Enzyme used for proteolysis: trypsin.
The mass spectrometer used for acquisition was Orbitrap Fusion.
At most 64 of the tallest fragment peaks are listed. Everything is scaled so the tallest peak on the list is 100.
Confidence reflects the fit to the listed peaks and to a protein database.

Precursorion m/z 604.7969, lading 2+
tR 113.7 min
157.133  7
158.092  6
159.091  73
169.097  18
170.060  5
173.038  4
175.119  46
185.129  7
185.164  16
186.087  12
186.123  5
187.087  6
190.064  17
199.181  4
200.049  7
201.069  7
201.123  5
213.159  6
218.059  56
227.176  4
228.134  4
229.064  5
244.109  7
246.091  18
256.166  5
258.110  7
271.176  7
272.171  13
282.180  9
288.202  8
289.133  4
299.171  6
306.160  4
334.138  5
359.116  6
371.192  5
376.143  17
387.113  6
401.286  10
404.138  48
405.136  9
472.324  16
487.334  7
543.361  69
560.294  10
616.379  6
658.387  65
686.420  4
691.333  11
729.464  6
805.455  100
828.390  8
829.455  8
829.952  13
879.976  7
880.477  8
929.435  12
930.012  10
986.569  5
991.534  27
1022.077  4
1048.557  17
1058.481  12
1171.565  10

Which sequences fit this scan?
C[Carbamidomethyl]GWFDAALLR, 0.99

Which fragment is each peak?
{"157.13": "internal AL-CO", "158.09": "y1-NH3+", "159.09": "Imm-W", "175.12": "y1+", "185.13": "internal AL", "190.06": "a2+", "199.18": "internal LL-CO", "200.05": "b2-H2O+", "218.06": "b2+", "227.18": "internal LL", "244.11": "internal GW", "256.17": "internal AAL", "258.11": "internal DAA", "271.18": "y2-NH3+", "288.20": "y2+", "334.14": "internal FDA", "371.19": "internal DAAL", "376.14": "a3+", "401.29": "y3+", "404.14": "b3+", "472.32": "y4+", "543.36": "y5+", "658.39": "y6+", "805.46": "y7+", "991.53": "y8+", "1048.56": "y9+"}
Likely co-fragmented peptide: MNVGQILETHMGWAAR (3+, m/z 605.30): b2+ 246.09, y5+ 560.29, y6+ 691.33, y7+ 828.39, y8+ 929.44, y9+ 1058.48, y10+ 1171.57